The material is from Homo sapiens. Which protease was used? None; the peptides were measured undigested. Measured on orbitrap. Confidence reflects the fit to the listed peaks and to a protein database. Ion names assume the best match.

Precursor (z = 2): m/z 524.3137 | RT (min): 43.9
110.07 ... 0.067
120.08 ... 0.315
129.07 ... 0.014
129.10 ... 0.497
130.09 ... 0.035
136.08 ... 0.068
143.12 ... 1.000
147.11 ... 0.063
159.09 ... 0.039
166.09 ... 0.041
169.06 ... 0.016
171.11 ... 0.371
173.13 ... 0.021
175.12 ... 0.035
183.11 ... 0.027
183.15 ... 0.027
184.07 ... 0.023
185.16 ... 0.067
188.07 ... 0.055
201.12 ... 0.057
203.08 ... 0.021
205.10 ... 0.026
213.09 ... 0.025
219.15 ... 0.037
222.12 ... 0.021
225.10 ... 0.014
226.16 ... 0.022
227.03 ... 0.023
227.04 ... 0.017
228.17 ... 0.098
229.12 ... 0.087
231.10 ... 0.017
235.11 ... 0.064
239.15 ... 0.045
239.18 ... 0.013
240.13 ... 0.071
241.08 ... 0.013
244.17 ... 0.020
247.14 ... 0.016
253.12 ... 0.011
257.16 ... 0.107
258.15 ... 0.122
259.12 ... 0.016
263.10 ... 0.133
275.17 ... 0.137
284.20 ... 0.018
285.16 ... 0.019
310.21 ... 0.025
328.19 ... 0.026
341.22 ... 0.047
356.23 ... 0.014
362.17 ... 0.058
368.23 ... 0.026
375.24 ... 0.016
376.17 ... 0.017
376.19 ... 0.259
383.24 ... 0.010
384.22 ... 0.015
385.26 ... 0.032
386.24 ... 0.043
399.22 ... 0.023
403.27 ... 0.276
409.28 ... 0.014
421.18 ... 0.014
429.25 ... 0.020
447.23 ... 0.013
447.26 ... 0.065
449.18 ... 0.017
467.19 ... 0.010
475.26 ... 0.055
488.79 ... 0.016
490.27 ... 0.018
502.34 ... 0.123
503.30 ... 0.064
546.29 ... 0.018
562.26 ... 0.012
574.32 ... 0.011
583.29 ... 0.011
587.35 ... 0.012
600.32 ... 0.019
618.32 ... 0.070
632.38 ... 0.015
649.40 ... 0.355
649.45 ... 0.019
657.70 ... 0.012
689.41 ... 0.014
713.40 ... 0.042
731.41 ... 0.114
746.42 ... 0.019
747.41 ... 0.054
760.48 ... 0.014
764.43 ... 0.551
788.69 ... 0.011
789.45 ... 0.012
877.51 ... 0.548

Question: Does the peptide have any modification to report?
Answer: No.

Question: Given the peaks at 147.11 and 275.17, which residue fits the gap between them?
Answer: Peak-to-peak difference 128.06; matches glutamine (Q), residue mass 128.06.

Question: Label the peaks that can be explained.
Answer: 147.11 y1 +K, 275.17 y2 +Q, 403.27 y3 +K, 502.34 y4 +V, 649.40 y5 +F, 764.43 y6 +D, 877.51 y7 +L, 488.79 y8++ +V, 171.11 b2 +AV, 284.20 b3 +L, 399.22 b4 +D, 546.29 b5 +F, 129.10 y1-H2O, 130.09 y1-NH3, 257.16 y2-H2O, 258.15 y2-NH3, 385.26 y3-H2O, 386.24 y3-NH3, 632.38 y5-NH3, 746.42 y6-H2O, 747.41 y6-NH3, 143.12 a2, 201.12 internal LD-CO, 219.15 internal FV-CO, 228.17 internal VK, 229.12 internal LD, 235.11 internal DF-CO, 247.14 internal FV, 263.10 internal DF, 328.19 internal VLD, 356.23 internal VKQ, 362.17 internal DFV, 375.24 internal FVK, 376.19 internal LDF, 475.26 internal VLDF, 490.27 internal DFVK, 503.30 internal FVKQ, 120.08 immonium F

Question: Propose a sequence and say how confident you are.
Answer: AVLDFVKQK (99%)